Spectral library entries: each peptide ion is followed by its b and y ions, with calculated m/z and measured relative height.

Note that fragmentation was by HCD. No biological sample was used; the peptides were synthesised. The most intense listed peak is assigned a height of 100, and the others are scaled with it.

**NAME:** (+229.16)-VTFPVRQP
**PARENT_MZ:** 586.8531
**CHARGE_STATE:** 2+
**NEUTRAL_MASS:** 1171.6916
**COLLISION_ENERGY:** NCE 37
Peak m/z | relative abundance | Annotation
--- | --- | ---
116.071 | 3 | y1
329.239 | 41 | b1
400.230 | 5 | y3
430.286 | 38 | b2
499.299 | 3 | y4
577.355 | 100 | b3
596.352 | 34 | y5
674.407 | 11 | b4
743.420 | 22 | y6
773.476 | 47 | b5
844.468 | 60 | y7

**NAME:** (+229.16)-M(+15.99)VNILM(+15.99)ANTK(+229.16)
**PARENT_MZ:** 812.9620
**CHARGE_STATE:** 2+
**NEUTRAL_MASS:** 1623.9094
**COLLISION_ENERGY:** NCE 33
Peak m/z | relative abundance | Annotation
--- | --- | ---
376.276 | 100 | y1
377.206 | 71 | b1
476.274 | 29 | b2
477.323 | 50 | y2
590.317 | 36 | b3
591.366 | 50 | y3
662.403 | 64 | y4
703.401 | 43 | b4
809.439 | 21 | y5
816.485 | 29 | b5
922.523 | 21 | y6
963.521 | 7 | b6
1035.607 | 7 | y7
1149.650 | 14 | y8
1248.718 | 7 | y9

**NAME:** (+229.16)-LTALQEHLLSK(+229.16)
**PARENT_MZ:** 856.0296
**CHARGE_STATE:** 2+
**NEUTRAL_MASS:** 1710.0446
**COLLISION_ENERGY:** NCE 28
Peak m/z | relative abundance | Annotation
--- | --- | ---
343.254 | 66 | b1
376.276 | 53 | y1
413.771 | 4 | y5(2+)
444.302 | 53 | b2
463.308 | 95 | y2
478.292 | 1 | y6(2+)
511.795 | 25 | b7(2+)
515.339 | 79 | b3
542.322 | 2 | y7(2+)
568.337 | 12 | b8(2+)
576.392 | 95 | y3
598.864 | 4 | y8(2+)
624.879 | 5 | b9(2+)
628.423 | 70 | b4
634.382 | 7 | y9(2+)
668.395 | 4 | b10(2+)
684.906 | 14 | y10(2+)
689.476 | 68 | y4
756.482 | 65 | b5
826.535 | 84 | y5
885.524 | 100 | b6
955.577 | 44 | y6
1022.583 | 81 | b7
1083.636 | 43 | y7
1135.667 | 51 | b8
1196.720 | 31 | y8
1248.751 | 36 | b9
1267.757 | 25 | y9
1335.783 | 10 | b10
1368.805 | 48 | y10